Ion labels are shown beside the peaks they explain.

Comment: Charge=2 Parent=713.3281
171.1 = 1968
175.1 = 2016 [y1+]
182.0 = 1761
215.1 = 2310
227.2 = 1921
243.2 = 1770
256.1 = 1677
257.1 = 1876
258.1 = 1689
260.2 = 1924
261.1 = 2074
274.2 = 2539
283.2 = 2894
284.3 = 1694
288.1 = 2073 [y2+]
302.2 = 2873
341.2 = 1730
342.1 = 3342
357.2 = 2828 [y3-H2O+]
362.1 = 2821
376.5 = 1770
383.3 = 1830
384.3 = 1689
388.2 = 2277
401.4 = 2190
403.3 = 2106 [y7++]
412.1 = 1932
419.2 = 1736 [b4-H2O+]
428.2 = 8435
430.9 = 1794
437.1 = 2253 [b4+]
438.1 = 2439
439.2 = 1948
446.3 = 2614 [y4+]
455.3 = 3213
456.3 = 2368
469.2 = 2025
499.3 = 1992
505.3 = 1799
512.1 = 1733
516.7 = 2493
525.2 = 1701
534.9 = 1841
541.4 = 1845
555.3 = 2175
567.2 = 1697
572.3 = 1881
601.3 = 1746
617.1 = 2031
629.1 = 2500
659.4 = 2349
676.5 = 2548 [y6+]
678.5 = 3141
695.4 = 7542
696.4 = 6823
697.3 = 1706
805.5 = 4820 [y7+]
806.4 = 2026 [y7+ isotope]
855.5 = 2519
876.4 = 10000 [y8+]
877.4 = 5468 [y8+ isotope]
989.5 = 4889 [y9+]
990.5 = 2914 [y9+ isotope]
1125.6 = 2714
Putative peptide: YGSELAEDDASIR
Probability correct: 99%
PTMs: none
Chemical formula: C59H92N16O25
Intensity explained: 28%
Cleavages seen: 7 of 12
Precursor neutral mass: 1424.642 Da
Order taken from the database: Y1-E4, A10-S11

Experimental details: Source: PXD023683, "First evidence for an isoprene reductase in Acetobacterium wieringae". Sample details: organism: enrichment culture (Acetobacterium wieringae and Comamonas sp.); material: cells; medium: H2/bicarbonate minimal medium; treatment: no isoprene; time: 10 days. Proteolysis was carried out with trypsin. Tandem mass spectra were obtained on Orbitrap Fusion Lumos by means of HCD fragmentation. Fragment m/z values are accurate only to about 0.5.